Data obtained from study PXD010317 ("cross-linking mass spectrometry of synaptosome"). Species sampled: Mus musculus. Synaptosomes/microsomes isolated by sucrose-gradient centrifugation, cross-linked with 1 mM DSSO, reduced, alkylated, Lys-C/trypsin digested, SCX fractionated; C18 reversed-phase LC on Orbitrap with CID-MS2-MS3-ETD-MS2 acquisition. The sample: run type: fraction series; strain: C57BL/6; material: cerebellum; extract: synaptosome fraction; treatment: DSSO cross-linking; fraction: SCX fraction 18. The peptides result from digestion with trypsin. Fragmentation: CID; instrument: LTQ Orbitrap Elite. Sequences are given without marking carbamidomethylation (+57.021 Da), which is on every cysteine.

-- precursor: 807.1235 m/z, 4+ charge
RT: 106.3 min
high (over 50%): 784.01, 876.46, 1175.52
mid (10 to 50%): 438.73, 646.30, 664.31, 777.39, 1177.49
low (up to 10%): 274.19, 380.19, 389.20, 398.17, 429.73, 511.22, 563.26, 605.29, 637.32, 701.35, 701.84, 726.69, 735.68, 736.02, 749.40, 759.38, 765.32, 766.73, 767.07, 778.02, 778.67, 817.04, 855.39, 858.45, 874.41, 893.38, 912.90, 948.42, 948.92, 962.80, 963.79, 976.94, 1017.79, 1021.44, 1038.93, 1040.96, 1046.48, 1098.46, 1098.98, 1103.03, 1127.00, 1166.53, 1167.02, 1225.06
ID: RYDGATIVPGDQGADYQHFIQQCTDDVR (99%)
Modified residues: only the fixed ones; Chemical formula: C137H205N41O48S; Calculated mass: 3224.4581 Da; Bonds covered: 17 of 27; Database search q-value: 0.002; Taxon: Mus musculus; Measured neutral mass: 3224.465 Da; Termini: one end was not made by the enzyme; Order taken from the database: R1-A5, G10-D11, Y16-F19, T24-D26
Fragment annotation:
* 274.19 = y2 +VR
* 605.29 = y5 +TDD
* 765.32 = y6 +C
* 893.38 = y7 +Q
* 1021.44 = y8 +Q
* 511.22 = y8++
* 855.39 = y13++
* 912.90 = y14++ +D
* 948.42 = y15++ +A
* 976.94 = y16++ +G
* 1040.96 = y17++ +Q
* 1127.00 = y19++ +GD
* 1175.52 = y20++ +P
* 784.01 = y20+++
* 1225.06 = y21++ +V
* 817.04 = y21+++
* 563.26 = b5
* 664.31 = b6 +T
* 777.39 = b7 +I
* 389.20 = b7++
* 876.46 = b8 +V
* 438.73 = b8++
* 637.32 = b12++
* 701.35 = b14++ +GA
* 1046.48 = b19++
* 1103.03 = b20++ +I
* 735.68 = b20+++
* 874.41 = b23+++ +QQC
* 1017.79 = b27+++
* 646.30 = b6-H2O
* 759.38 = b7-H2O
* 380.19 = b7-H2O++
* 858.45 = b8-H2O
* 429.73 = b8-H2O++
* 749.40 = a7
* 398.17 = int PGDQ
* 701.84 = b14++ 13C
* 736.02 = b20+++ 13C
* 948.92 = y15++ 13C